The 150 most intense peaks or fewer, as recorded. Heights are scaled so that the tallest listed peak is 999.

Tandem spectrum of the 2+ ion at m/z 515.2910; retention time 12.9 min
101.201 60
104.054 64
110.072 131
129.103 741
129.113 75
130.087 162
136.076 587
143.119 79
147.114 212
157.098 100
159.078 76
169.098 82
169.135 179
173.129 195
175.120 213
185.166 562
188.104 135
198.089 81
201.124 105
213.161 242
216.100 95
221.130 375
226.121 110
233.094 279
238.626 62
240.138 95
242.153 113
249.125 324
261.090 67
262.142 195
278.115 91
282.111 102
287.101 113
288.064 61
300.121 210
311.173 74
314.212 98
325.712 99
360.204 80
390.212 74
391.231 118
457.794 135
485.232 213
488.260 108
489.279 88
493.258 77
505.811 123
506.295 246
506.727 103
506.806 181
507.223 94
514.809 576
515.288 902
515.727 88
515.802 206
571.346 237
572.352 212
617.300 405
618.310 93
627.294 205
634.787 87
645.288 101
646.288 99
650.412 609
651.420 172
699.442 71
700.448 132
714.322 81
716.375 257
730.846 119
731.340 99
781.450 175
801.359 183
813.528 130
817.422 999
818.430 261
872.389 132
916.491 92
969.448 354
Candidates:
- LVTVEQGGAR - firm, 99%
PTMs: none
Elemental formula: C43H76N14O15
Precursor error: +5.8 ppm
Bonds covered: 7 of 9
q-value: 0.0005
Protein match: Mercuric reductase (C3Y92_04515, A0A4P6HHE5)
Location: 250-259
Residues the ladder does not order: G7-A9
Fragment assignments:
m/z 175.12: y1
m/z 360.20: y4
m/z 488.26: y5
m/z 617.30: y6
m/z 716.38: y7
m/z 817.42: y8
m/z 916.49: y9
m/z 213.16: b2
m/z 314.21: b3
m/z 185.17: a2
m/z 129.11: imm R
m/z 818.43: y8 13C

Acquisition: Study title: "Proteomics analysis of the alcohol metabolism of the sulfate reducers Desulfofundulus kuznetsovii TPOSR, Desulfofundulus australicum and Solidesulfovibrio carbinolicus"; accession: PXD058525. Sample conditions: material: cells; genotype: wild type; treatment: electron donor: methanol; dose: 20 mM; medium: sulfate basal medium with cobalt and vitamin B12; time: mid-exponential phase. Enzyme: trypsin. Acquisition: HCD on Orbitrap Exploris 480.